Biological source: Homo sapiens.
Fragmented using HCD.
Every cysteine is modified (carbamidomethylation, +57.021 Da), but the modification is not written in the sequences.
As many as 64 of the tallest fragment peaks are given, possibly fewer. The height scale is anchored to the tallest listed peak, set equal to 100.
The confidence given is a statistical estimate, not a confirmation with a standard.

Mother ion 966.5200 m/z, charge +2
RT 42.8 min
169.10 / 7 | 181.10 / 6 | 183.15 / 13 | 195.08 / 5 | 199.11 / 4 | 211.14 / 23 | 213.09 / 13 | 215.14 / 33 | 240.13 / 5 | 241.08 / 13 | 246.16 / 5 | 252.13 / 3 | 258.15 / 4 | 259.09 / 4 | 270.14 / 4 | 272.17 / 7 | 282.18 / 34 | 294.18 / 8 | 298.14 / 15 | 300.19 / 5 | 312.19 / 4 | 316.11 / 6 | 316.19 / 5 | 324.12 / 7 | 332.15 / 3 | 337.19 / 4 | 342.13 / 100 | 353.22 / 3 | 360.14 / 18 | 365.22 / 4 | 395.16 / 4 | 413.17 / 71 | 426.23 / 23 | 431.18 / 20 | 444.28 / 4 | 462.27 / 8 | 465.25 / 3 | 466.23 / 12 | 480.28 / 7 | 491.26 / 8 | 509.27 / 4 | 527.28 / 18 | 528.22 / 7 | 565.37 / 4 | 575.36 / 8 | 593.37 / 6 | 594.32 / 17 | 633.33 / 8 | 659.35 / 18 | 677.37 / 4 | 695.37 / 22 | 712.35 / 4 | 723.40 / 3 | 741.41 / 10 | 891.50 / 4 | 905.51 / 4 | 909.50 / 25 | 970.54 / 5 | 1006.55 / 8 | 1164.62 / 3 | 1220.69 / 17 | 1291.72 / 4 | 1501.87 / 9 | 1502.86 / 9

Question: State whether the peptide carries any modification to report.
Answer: Yes: acetylation on the N-terminus.

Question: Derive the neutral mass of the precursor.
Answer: Result 1931.025 Da; calc: (m/z − 1.00728) × 2.

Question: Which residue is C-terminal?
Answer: V, that is, valine.

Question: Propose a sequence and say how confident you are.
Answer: (ac)-SETAPLAPTIPAPAEKTPV, 99%

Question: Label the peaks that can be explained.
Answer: 342.13 b3-18 | 413.17 b4-18 | 282.18 int APL | 215.14 y2 | 909.50 y9 | 211.14 int PL | 426.23 int PAEK | 431.18 b4 | 360.14 b3 | 527.28 int PAEKT | 1220.69 y12 | 594.32 int PAPAEK | 298.14 int PAE | 183.15 int PL-28 | 241.08 b2-18 | 466.23 int PAPAE | 741.41 y7 | 1501.87 y15 | 294.18 int PTI-18 | 169.10 int AP | 480.28 int PLAPT | 593.37 int PLAPTI | 181.10 int PT-18 | 316.19 y3 | 240.13 int APA | 444.28 y4 | 199.11 int PT | 259.09 b2 | 712.35 b7 | 312.19 int PTI | 1291.72 y13 | 270.14 int TAP | 891.50 y9-18 | 337.19 int PAPA | 258.15 int EK | 332.15 a3 | 723.40 y7-18 | 252.13 int TAP-18 | 353.22 int APLA

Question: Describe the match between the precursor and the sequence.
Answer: Using the theoretical m/z of 966.5199, one obtains an error of +0.1 ppm.

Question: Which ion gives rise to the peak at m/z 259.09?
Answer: Assignment for m/z 259.09: b2, i.e. the first 2 residues (SE), charge 1+.

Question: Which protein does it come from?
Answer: Histone H1.3 (H1-3, P16402), residues 2 to 20.